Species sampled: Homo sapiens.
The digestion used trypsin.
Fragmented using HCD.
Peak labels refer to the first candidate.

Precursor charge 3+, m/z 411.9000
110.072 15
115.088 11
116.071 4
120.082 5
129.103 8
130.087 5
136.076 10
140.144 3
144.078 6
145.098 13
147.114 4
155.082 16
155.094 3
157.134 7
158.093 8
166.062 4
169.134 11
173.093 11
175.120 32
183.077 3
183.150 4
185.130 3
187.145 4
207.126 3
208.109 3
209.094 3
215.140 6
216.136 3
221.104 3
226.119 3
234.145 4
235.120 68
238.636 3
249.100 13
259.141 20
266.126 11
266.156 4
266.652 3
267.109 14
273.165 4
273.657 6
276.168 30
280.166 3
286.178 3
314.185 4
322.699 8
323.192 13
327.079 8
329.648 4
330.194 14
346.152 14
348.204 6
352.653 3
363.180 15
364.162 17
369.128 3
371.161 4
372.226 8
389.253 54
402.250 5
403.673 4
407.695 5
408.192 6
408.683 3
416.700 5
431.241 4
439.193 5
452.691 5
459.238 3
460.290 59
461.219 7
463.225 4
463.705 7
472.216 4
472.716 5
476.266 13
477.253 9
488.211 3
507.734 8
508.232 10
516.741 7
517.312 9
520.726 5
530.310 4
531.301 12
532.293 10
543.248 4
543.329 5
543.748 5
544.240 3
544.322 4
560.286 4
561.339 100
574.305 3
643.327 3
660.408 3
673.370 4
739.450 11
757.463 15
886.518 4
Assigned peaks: 110.072 -> immonium H, 145.098 -> int(TA-CO), 155.082 -> int(TA-H2O), 157.134 -> int(AI-CO), 158.093 -> y1-NH3, 173.093 -> int(TA), 175.120 -> y1, 183.150 -> a2, 185.130 -> int(AI), 187.145 -> int(IT-CO), 207.126 -> int(PH-CO), 215.140 -> int(IT), 235.120 -> int(PH), 259.141 -> y2-NH3, 267.109 -> int(HQ[+0.9840]), 276.168 -> y2, 286.178 -> int(TAI), 330.194 -> b3-H2O, 348.204 -> b3, 364.162 -> int(PHQ[+0.9840]), 372.226 -> y3-NH3, 389.253 -> y3, 459.238 -> b4-H2O, 460.290 -> y4, 461.219 -> int(PHQ[+0.9840]P), 477.253 -> b4, 543.329 -> y5-H2O, 560.286 -> int(PHQ[+0.9840]PV), 561.339 -> y5, 574.305 -> b5, 660.408 -> y6, 673.370 -> b6, 739.450 -> y7-H2O, 757.463 -> y7
Assignment: LPHQ[+0.9840]PVTAITR [fair, 80%]; or LPHQPVTAITR with an M+1 precursor [speculative, 5%]
The 1 Da shift has two readings: isotope or deamidation.
Protein: Smoothelin-like protein 2 (SMTNL2, Q2TAL5); Protein's organism: Homo sapiens; Observed mass: 1232.678 Da